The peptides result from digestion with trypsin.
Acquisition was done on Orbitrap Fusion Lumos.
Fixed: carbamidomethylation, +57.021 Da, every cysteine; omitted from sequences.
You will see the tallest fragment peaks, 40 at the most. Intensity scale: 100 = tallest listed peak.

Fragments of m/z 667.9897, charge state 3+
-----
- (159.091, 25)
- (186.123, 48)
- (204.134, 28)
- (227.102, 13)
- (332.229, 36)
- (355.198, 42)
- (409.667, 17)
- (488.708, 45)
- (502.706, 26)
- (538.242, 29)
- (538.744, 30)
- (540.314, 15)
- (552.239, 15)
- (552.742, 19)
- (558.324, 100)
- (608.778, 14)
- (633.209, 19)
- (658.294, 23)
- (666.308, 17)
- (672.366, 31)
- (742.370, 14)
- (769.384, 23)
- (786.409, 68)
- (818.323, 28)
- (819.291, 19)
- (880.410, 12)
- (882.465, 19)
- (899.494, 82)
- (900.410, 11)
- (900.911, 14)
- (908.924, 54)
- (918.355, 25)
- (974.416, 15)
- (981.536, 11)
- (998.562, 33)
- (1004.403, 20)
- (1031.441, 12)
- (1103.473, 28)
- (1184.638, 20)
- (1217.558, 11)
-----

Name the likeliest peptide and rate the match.
GKGYDHCWVLNNPEKGK
Reliability: almost certain
Lower-ranked matches: n/a

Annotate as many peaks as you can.
159.091 W immonium, 186.123 b2, 204.134 y2, 227.102 internal PE, 332.229 y3, 355.198 internal PEK, 409.667 b7^2, 502.706 b8^2, 540.314 y5-H2O, 552.239 b9^2, 552.742 b9^2 isotope, 558.324 y5, 608.778 b10^2, 658.294 b6, 672.366 y6, 769.384 y7-NH3, 786.409 y7, 818.323 b7, 880.410 y14^2, 882.465 y8-NH3, 899.494 y8, 900.410 y15-NH3^2, 900.911 y15-NH3^2 isotope, 908.924 y15^2, 981.536 y9-NH3, 998.562 y9, 1004.403 b8, 1103.473 b9, 1184.638 y10

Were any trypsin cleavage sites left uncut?
The chain stayed uncut after K2 and K15, which makes 2.

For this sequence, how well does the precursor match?
Using the theoretical m/z of 667.9915, one obtains an error of -2.7 ppm.